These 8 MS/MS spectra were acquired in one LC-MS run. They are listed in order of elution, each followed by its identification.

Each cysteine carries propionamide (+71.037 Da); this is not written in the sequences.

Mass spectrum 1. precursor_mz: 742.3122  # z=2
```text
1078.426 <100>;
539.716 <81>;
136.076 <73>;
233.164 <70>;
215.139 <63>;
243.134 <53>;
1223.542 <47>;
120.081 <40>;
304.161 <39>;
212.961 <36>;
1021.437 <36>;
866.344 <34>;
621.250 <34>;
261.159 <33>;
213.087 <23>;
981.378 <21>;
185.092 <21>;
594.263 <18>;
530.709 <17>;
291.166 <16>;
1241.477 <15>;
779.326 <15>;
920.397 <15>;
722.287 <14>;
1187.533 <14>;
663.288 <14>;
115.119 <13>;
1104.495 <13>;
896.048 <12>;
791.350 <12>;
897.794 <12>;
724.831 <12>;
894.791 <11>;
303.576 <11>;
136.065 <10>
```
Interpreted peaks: y2+ +ER 304.16; y6+ 722.29; y7+ +G 779.33; y8+ +S 866.34; y9+ +D 981.38; y10+ +P 1078.43; y10++ 539.72; y11+ +Y 1241.48; y11++ 621.25; b2+ +EI 243.13; y10-H2O++ 530.71; a2+ 215.14; PD-CO internal 185.09; PD internal 213.09; Y immonium 136.08
Shortlist:
  EIYPDSGSTDDER (confidence 99%)
Elemental formula: C60H90N16O28; Calculated mass: 1482.6110 Da; Observed mass: 1482.610 Da
Likely also present: LFTTTEQDEQGSK (2+, m/z 742.35): b2+ 261.16; y3+ 291.17; y6+ 663.29; y7+ 791.35; y8+ 920.40; y9+ 1021.44; y11+ 1223.54

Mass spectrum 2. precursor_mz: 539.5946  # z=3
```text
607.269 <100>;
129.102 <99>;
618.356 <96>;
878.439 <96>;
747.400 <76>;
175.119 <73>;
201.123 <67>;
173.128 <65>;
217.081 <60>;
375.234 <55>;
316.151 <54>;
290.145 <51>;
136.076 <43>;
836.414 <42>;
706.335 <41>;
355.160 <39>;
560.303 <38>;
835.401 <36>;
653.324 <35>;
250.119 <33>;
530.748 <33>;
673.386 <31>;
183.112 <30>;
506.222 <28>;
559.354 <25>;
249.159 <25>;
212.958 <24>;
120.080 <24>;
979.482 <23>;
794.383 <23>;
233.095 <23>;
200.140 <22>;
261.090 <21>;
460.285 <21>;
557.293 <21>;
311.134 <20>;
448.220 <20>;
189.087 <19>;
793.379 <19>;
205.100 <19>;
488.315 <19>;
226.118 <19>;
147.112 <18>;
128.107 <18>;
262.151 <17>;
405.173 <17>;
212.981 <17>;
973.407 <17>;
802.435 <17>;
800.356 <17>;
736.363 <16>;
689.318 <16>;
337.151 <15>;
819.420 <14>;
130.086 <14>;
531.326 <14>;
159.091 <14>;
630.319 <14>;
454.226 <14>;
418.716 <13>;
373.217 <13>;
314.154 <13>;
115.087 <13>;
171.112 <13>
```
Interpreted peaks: y1+ +R 175.12; y2+ +D 290.15; y3+ +D 405.17; y4+ +T 506.22; y5+ +T 607.27; y6+ +V 706.34; y10++ 530.75; b2+ +SE 217.08; b3+ +V 316.15; b5+ +LQ 557.29; a2+ 189.09; PGA internal 226.12; PGAE internal 355.16; PGAEV internal 454.23
Shortlist:
  SEVLQPGAEVTTDDR (confidence 99%)
Elemental formula: C66H109N19O28; Calculated mass: 1615.7689 Da; Observed mass: 1615.762 Da
Likely also present: VTMESALTAR (2+, m/z 539.78): b2+ 201.12; y4+ 460.29; y5+ 531.33; y6+ 618.36; y7+ 747.40; y8+ 878.44; y9+ 979.48

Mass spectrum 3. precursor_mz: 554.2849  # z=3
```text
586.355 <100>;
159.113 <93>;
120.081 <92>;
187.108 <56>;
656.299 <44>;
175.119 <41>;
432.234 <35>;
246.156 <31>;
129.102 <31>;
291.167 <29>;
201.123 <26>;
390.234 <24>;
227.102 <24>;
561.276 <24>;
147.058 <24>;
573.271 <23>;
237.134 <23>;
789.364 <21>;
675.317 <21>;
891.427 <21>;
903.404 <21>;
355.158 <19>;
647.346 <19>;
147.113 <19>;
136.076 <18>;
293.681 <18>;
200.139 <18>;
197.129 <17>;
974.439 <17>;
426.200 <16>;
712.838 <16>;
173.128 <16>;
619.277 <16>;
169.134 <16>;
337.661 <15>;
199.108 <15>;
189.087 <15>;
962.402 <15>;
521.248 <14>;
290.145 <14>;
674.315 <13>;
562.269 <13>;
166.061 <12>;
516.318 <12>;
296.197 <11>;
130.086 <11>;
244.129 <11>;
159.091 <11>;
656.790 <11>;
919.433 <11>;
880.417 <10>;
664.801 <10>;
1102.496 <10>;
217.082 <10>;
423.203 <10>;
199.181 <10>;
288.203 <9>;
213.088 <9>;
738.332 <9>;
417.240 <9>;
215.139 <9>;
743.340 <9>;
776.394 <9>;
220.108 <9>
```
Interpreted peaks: y1+ +K 147.11; y3+ +SG 291.17; y4+ +V 390.23; y6+ +PV 586.36; y6++ 293.68; b2+ +TP 199.11; b5+ +CTV 573.27; b6+ +T 674.32; b8+ +CN 962.40; y1-H2O+ 129.10; y1-NH3+ 130.09; y2-NH3+ 187.11; VSG internal 244.13; PVV internal 296.20
Shortlist:
  TPCTVTCNIPVVSGK (confidence 99%)
Elemental formula: C70H121N19O23S2; Calculated mass: 1659.8324 Da; Observed mass: 1659.833 Da

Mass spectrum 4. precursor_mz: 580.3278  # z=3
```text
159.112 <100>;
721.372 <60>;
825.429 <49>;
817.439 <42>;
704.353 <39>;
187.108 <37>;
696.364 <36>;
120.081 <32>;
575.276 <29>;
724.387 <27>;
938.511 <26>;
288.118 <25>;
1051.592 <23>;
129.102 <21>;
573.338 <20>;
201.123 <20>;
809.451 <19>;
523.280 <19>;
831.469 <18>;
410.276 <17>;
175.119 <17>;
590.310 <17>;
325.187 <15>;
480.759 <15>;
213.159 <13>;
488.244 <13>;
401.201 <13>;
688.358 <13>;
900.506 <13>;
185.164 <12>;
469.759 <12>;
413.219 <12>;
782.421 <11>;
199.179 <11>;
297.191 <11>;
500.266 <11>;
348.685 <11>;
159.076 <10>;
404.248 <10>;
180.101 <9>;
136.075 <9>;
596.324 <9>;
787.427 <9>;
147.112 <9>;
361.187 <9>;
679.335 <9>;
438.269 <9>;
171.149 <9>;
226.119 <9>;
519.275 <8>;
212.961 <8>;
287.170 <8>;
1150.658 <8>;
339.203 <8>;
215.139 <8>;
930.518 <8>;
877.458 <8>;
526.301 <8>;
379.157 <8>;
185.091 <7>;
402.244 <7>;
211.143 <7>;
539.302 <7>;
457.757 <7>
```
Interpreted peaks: y1+ +K 147.11; y4+ +GSI 404.25; y5+ +D 519.28; y6+ +A 590.31; y7+ +N 704.35; y8+ +I 817.44; y9+ +L 930.52; b6+ 696.36; b6++ 348.69; b7+ +L 809.45; y1-H2O+ 129.10; b3-H2O+ 339.20; b6-NH3+ 679.34; b13-NH3++ 688.36; a2+ 201.12
Shortlist:
  DLKPQNLLINADGSIK (confidence 99%)
Elemental formula: C76H131N21O25; Calculated mass: 1737.9625 Da; Observed mass: 1737.962 Da

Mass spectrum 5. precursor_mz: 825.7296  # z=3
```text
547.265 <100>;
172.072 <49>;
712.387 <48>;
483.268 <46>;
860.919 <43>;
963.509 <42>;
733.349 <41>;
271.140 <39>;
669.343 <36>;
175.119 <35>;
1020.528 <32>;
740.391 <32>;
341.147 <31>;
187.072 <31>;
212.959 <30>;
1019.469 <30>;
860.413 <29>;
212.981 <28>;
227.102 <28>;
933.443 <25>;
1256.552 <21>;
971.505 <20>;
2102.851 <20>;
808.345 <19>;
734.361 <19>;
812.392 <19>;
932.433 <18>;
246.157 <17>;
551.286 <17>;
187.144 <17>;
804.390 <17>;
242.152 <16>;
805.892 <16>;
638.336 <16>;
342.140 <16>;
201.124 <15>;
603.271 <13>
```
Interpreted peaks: y1+ +R 175.12; y2+ +A 246.16; y5+ +PGM[Oxidation] 547.27; y6+ +W 733.35; y7+ +A 804.39; y8+ +Q 932.43; y9+ +S 1019.47; b2+ +GN 172.07; b3+ +V 271.14; y5-CH4SO+ 483.27; y6-CH4SO+ 669.34; GAL internal 242.15
Shortlist:
  GNVLEGGDVSGALCLSQAWPGM[Oxidation]AR (confidence 90%)
Elemental formula: C104H167N31O35S2; Calculated mass: 2474.1682 Da; Observed mass: 2474.167 Da

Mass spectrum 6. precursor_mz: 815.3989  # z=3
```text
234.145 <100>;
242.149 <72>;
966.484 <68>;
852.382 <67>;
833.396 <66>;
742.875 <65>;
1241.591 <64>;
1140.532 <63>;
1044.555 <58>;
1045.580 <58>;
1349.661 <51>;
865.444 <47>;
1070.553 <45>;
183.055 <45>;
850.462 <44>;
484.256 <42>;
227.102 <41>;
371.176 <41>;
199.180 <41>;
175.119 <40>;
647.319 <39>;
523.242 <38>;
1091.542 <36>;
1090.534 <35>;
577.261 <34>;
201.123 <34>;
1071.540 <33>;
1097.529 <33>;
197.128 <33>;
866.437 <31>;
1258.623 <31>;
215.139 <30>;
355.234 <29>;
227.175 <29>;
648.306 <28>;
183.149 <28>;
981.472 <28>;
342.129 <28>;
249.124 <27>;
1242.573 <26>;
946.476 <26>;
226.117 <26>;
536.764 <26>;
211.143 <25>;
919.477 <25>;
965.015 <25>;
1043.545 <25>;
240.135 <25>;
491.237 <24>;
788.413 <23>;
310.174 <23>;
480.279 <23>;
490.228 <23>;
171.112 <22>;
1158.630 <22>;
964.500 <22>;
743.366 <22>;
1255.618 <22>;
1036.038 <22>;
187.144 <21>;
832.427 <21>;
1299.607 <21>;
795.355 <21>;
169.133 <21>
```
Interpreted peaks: y2+ +SK 234.15; y7+ 865.44; y8+ +T 966.48; y9+ +C 1140.53; y10+ +T 1241.59; b3+ +CPV 371.18; b4+ +L 484.26; b5+ +Y 647.32; b6+ +W 833.40; b7+ +L 946.48; b9+ +SG 1090.53; LTCT internal 490.23; b9+ isotope 1091.54
Shortlist:
  CPVLYWLSGLTCTEQNFISK (confidence 90%)
Elemental formula: C111H170N26O32S2; Calculated mass: 2443.1916 Da; Observed mass: 2443.175 Da

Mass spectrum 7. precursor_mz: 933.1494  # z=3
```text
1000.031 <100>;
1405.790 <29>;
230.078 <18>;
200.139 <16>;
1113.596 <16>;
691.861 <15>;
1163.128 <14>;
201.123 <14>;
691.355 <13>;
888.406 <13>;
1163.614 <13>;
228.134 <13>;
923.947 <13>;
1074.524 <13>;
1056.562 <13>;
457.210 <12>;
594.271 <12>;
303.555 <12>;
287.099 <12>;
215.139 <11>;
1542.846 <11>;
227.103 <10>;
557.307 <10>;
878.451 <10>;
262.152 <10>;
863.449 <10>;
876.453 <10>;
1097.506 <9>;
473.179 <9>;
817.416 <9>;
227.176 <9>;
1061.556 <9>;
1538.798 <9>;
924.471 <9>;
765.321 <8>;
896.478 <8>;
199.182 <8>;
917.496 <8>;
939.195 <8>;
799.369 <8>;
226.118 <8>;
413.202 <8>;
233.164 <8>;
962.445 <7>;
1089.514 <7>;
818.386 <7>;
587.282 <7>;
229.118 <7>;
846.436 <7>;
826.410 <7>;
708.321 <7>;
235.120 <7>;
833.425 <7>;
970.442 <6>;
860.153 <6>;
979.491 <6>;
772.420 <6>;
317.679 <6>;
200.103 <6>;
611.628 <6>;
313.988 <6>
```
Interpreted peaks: y8+ 896.48; y12+ 1405.79; y13+ +H 1542.85; y17++ 1000.03; y18++ +L 1056.56; y19++ +N 1113.60; y20++ +V 1163.13; b2+ +ND 230.08; b3+ +G 287.10; b4+ +W 473.18; b7+ +VNL 799.37; PPFD internal 457.21; PPFDH internal 594.27
Shortlist:
  NDGWVNLPPFDHPLIWEGHVSLVR (confidence 90%)
Elemental formula: C131H189N35O34; Calculated mass: 2796.4136 Da; Observed mass: 2796.426 Da

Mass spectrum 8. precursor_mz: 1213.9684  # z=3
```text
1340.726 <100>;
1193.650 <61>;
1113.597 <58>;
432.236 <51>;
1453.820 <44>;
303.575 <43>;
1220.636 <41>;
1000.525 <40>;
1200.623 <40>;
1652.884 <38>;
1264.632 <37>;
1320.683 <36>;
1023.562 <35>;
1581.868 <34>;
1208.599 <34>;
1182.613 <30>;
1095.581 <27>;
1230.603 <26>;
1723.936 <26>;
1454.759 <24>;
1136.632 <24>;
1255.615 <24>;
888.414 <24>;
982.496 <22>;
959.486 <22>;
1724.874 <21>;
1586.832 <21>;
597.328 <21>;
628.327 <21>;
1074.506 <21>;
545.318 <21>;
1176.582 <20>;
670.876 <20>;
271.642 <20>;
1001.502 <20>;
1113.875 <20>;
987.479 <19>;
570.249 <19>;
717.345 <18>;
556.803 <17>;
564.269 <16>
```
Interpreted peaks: y3+ +WAR 432.24; y4+ +I 545.32; y8+ 1023.56; y9+ +L 1136.63; y10+ +G 1193.65; y10++ 597.33; y11+ +F 1340.73; y11++ 670.88; y12+ +I 1453.82; y13+ +Q 1581.87; y14+ +A 1652.88; y15+ +A 1723.94; y22++ 1220.64; y24++ +LS 1320.68; y29++ 1586.83; b10+ 1000.53; b11+ +L 1113.60; b12+ +S 1200.62; y23-NH3++ 1255.62; b10-H2O+ 982.50; b11-H2O+ 1095.58; b12-H2O+ 1182.61; b33-NH3++ 1724.87; PEGSAQ internal 570.25
Shortlist:
  LPSGLGCSTILSPEGSAQFAAQIFGLNNHLIWAR (confidence 90%)
Elemental formula: C164H255N45O47S; Calculated mass: 3638.8668 Da; Observed mass: 3638.883 Da

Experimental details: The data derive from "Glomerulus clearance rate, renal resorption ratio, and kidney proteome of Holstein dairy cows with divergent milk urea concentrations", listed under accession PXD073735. The sample was sourced from Bos taurus. Digest: trypsin. The instrument in this experiment was Q Exactive HF.